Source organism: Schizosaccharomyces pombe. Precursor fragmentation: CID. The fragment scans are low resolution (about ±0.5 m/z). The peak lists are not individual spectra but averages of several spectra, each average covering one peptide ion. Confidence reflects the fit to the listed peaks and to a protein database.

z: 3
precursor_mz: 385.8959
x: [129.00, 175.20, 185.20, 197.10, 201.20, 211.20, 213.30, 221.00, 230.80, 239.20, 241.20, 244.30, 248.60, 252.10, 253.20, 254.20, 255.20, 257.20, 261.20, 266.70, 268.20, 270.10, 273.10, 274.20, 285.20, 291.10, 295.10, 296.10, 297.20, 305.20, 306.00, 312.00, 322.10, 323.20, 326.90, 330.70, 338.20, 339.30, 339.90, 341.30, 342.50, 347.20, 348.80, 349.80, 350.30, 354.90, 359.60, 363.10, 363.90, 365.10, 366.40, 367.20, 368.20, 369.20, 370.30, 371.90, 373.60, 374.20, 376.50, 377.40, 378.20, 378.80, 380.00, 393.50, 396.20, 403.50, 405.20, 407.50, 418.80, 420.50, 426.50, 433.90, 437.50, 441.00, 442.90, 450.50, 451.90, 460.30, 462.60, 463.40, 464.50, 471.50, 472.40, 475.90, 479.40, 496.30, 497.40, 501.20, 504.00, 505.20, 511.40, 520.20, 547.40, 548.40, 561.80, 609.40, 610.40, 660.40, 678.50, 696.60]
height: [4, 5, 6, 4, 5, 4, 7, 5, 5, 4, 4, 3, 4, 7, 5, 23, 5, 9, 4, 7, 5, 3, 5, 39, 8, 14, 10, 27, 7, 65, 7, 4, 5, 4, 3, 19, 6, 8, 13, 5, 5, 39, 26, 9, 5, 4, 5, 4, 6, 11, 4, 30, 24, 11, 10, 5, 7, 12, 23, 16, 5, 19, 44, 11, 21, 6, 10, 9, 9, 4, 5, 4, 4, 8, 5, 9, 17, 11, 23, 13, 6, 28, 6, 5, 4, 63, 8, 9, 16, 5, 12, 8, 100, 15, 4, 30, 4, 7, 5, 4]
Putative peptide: RPELISIAEK
How sure: very strong
Modified residues: none | Elemental formula: C51H90N14O16 | Monoisotopic mass: 1154.6659 Da | Protein match: Structural maintenance of chromosomes protein 1 (psm1, O94383) | Location: 305-314 | Residues whose order the peaks leave open: R1-P2, E3-L4, E9-K10
Fragment annotation: y5 = 547.40, b5 2+ = 305.20, b4 = 496.30, precursor-H2O 3+ = 380.00, y5 2+ = 274.20, y3 = 347.20, b5 = 609.40, b6 2+ = 348.80, b2 = 254.20, y6 2+ = 330.70, y8 2+ = 451.90, y5 iso1 = 548.40, b6-H2O 2+ = 339.90, y4 = 460.30, b7 2+ = 405.20, b8 2+ = 441.00, b4 iso1 = 497.40, y6 = 660.40, b5 iso1 = 610.40